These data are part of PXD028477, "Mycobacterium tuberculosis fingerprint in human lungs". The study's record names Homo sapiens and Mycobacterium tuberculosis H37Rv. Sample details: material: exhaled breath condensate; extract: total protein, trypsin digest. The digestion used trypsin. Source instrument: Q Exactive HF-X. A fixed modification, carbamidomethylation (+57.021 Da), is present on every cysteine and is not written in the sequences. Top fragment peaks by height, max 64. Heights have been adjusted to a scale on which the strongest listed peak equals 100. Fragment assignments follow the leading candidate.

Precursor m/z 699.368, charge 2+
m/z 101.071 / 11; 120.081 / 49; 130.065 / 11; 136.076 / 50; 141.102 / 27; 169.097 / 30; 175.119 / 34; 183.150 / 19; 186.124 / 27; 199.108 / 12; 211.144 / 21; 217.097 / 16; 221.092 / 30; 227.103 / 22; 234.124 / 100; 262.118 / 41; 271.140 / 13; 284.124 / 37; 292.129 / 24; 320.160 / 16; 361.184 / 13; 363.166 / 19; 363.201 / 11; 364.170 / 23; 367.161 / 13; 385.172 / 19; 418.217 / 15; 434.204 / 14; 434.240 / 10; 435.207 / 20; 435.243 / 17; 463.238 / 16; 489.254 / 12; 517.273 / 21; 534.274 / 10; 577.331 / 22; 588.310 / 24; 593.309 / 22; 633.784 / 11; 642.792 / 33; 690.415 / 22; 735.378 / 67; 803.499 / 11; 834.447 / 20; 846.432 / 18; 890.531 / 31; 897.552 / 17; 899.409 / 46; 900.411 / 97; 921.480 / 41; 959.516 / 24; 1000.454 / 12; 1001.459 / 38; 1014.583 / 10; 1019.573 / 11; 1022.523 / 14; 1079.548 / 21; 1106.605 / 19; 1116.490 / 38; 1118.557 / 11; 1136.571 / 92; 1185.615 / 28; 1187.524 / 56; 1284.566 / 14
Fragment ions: imm Y at 136.08, y1 at 175.12, b2 at 221.09, b3 at 292.13, y3 at 363.20, y5 at 577.33, y6 at 690.42, y7 at 803.50, y8 at 890.53, y9 at 1019.57, y10 at 1106.61
Interpretation: YGASESLITLSTR
Assignment confidence: almost certain
Modifications: none
Formula: C60H100N16O22
Calculated mass: 1396.7198 Da
Bonds covered: 9 of 12
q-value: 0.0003